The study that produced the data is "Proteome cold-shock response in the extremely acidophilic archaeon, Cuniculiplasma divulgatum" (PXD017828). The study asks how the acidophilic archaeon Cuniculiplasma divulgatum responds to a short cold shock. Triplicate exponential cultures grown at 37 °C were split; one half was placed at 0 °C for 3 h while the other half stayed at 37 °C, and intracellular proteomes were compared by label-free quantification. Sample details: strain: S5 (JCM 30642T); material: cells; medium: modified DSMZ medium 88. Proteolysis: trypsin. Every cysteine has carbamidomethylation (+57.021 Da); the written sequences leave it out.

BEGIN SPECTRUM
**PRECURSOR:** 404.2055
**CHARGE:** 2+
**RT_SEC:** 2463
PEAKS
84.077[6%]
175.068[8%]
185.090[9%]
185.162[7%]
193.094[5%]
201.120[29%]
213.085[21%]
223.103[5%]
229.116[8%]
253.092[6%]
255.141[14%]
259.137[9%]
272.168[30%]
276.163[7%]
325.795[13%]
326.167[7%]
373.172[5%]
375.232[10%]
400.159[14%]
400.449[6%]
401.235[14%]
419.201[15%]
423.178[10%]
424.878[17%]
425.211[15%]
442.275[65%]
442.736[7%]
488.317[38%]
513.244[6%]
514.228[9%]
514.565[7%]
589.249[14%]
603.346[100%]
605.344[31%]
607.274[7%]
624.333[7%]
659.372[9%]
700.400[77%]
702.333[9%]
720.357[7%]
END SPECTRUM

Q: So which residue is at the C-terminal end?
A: R (arginine).

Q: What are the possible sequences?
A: DSYGIPR
Certainty: confident, 98%

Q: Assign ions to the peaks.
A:
a2: 175.068
y2-NH3: 255.141
y2: 272.168
y4: 442.275
y5: 605.344

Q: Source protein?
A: 30S ribosomal protein S15 (CPM_1318, A0A1N5VCZ1), residues 56 to 62.

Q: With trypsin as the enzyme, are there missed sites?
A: The peptide contains none.